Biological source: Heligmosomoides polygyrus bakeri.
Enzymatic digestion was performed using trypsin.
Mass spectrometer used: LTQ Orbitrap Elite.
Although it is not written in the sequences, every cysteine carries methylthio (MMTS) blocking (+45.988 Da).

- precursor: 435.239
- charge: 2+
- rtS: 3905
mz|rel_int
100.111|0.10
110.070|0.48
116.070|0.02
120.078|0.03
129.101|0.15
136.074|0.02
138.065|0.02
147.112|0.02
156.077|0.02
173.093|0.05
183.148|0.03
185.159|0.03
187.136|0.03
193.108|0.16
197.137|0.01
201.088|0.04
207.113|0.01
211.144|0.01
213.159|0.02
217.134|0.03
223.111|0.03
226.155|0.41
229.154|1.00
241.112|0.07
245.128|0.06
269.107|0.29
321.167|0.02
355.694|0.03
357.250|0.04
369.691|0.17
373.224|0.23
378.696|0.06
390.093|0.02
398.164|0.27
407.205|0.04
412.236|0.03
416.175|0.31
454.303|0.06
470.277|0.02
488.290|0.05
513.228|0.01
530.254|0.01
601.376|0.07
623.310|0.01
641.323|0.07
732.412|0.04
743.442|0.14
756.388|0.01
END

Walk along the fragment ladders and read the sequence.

The precursor, m/z 435.239 with charge state 2+, has neutral mass 868.463 Da.

y fragments, read from the C-terminus, starting with one water and one proton (19.018):
y2 229.154: +210.136 = a mass that would fit L/I + P
y3 357.250: +128.096 = K
y4 454.303: +97.053 = P
y5 601.376: +147.073 = F
y6 732.412: +131.036 = M
Final y -> MH+: 137.06 = H

The b series goes from the N-terminus, and its starting value is a proton (1.007):
b2 269.107: +268.100 = a mass that would fit H + M
b3 416.175: +147.068 = F
b4 513.228: +97.053 = P
b5 641.323: +128.095 = K
Subtract the last b ion from the whole peptide (MH+, less water): 210.14 = a mass that would fit L/I + P

These steps get as far as HMFPK[210.136], leaving the gaps open.

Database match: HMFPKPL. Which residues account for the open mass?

PL weighs 210.137, for the gap of 210.136.
The peptide's calculated mass is 868.463 Da.

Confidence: 0.99
Labelled peaks: 110.07 (imm. H), 120.08 (imm. F), 211.14 (y2-H2O), 217.13 (int FP-CO), 226.16 (int PK), 229.15 (y2), 241.11 (a2), 245.13 (int FP), 269.11 (b2), 321.17 (b5++), 357.25 (y3), 369.69 (b6++), 373.22 (int FPK), 398.16 (b3-H2O), 416.18 (b3), 454.30 (y4), 470.28 (int FPKP), 513.23 (b4), 601.38 (y5), 623.31 (b5-H2O), 641.32 (b5), 732.41 (y6)